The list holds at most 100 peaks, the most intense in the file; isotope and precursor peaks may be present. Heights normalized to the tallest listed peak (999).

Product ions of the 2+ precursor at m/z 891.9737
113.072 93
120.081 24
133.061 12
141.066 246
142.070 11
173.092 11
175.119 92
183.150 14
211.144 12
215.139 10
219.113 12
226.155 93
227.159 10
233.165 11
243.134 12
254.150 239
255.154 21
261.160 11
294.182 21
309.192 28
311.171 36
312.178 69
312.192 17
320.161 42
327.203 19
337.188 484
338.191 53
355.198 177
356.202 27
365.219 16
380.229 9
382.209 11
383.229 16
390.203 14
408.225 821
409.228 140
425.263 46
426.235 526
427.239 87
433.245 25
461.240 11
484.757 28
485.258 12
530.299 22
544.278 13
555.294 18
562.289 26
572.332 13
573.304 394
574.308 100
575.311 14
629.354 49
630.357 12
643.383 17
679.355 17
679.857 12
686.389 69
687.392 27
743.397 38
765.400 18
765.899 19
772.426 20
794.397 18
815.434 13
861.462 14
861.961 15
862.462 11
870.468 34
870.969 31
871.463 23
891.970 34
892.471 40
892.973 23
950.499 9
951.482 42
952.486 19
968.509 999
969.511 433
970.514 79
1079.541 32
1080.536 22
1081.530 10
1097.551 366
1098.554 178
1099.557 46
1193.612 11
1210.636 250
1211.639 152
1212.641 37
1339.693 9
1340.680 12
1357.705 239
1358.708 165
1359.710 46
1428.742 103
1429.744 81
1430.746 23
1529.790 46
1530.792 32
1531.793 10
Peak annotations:
| m/z | ion |
|---|---|
| 175.119 | y_1 |
| 312.178 | y_2 |
| 425.263 | y_3 |
| 572.332 | y_4 |
| 629.354 | y_5 |
| 743.397 | y_6 |
| 968.509 | y_8 |
| 484.757 | y_8(2+) |
| 1097.551 | y_9 |
| 1210.636 | y_10 |
| 1357.705 | y_11 |
| 679.355 | y_11(2+) |
| 1428.742 | y_12 |
| 1529.790 | y_13 |
| 765.400 | y_13(2+) |
| 141.066 | b_1 |
| 254.150 | b_2 |
| 355.198 | b_3 |
| 426.235 | b_4 |
| 573.304 | b_5 |
| 686.389 | b_6 |
| 815.434 | b_7 |
| 951.482 | y_8-NH3 |
| 1079.541 | y_9-H2O |
| 1339.693 | y_11-H2O |
| 337.188 | b_3-H2O |
| 408.225 | b_4-H2O |
| 555.294 | b_5-H2O |
| 113.072 | a_1 |
| 226.155 | a_2 |
| 327.203 | a_3 |
| 891.970 | parent(2+) |
| 173.092 | internal TA |
| 215.139 | internal LT |
| 219.113 | internal AF |
| 233.165 | internal FL-CO |
| 243.134 | internal LE |
| 261.160 | internal FL |
| 320.161 | internal TAF |
| 390.203 | internal FLE |
| 433.245 | internal LTAF |
| 461.240 | internal AFLE |
| 120.081 | imm F |
| 142.070 | b_1 M+1 |
| 227.159 | a_2 M+1 |
| 255.154 | b_2 M+1 |
| 338.191 | b_3-H2O M+1 |
| 356.202 | b_3 M+1 |
| 409.228 | b_4-H2O M+1 |
| 427.239 | b_4 M+1 |
| 485.258 | y_8(2+) M+1 |
| 574.308 | b_5 M+1 |
| 575.311 | b_5 M+2 |
| 630.357 | y_5 M+1 |
| 679.857 | y_11(2+) M+1 |
| 687.392 | b_6 M+1 |
| 765.899 | y_13(2+) M+1 |
| 892.471 | parent(2+) M+1 |
| 892.973 | parent(2+) M+2 |
| 952.486 | y_8-NH3 M+1 |
| 969.511 | y_8 M+1 |
| 970.514 | y_8 M+2 |
| 1080.536 | y_9-H2O M+1 |
| 1081.530 | y_9-H2O M+2 |
| 1098.554 | y_9 M+1 |
| 1099.557 | y_9 M+2 |
| 1211.639 | y_10 M+1 |
| 1212.641 | y_10 M+2 |
| 1358.708 | y_11 M+1 |
| 1359.710 | y_11 M+2 |
| 1429.744 | y_12 M+1 |
| 1430.746 | y_12 M+2 |
| 1530.792 | y_13 M+1 |
| 1531.793 | y_13 M+2 |
Leading candidate: [Carbamyl]-PLTAFLEPQNGFLHR, 99%
Formula: C82H123N23O22
Calculated mass: 1781.9213 Da
Matched intensity: 94%
Backbone bonds with an ion: 13 of 14
Taxon: Homo sapiens
Stretches of unproven order: P8-Q9

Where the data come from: The sample is from Homo sapiens. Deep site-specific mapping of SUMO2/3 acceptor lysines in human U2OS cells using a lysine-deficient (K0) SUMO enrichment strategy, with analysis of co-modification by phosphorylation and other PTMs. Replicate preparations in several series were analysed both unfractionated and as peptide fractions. For digestion, trypsin was used. Fragmentation technique: HCD.